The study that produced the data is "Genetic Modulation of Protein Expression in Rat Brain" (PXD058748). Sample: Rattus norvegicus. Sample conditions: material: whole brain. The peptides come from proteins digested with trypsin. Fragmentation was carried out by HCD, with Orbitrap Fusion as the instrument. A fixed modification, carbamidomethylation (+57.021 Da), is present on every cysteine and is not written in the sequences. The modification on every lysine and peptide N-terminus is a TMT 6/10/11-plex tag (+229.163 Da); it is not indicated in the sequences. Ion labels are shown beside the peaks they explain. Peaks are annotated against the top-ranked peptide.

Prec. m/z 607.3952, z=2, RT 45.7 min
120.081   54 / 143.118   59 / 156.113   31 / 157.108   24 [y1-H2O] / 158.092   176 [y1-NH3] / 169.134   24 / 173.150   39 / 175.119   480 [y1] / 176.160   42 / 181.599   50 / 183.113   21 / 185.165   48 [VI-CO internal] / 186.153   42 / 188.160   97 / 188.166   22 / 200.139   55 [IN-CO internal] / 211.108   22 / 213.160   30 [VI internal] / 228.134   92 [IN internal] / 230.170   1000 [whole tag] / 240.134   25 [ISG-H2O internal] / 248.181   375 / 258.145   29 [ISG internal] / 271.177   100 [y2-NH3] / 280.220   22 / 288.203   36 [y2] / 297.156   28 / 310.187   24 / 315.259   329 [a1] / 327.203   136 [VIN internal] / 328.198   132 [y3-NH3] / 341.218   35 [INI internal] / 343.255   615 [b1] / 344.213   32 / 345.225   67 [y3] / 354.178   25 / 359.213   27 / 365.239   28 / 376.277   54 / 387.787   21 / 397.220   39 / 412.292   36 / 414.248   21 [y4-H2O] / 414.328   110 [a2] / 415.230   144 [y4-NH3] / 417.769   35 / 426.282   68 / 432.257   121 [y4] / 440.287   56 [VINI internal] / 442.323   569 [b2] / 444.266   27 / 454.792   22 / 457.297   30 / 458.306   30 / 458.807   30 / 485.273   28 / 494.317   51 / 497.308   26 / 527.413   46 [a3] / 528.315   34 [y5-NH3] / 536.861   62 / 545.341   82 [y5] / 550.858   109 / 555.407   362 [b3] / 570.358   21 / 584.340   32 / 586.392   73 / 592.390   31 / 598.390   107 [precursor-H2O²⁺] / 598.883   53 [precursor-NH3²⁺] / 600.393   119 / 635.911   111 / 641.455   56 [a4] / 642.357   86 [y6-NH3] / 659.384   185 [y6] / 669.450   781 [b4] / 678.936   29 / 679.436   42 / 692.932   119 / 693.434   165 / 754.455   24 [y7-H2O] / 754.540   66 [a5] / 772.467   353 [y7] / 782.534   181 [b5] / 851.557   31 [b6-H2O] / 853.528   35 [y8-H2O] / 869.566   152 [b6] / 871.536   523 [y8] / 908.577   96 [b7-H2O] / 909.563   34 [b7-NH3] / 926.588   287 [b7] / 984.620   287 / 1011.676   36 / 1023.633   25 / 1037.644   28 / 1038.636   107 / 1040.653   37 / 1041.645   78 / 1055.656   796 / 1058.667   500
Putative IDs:
1) LVINISGLR [99%]
Modified residues: only the fixed ones
Intensity explained: 65%
Backbone bonds with an ion: 8 of 8
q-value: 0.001
Protein's organism: Rattus norvegicus
Neutral mass: 1212.776 Da
Order not fixed by the main ion series: none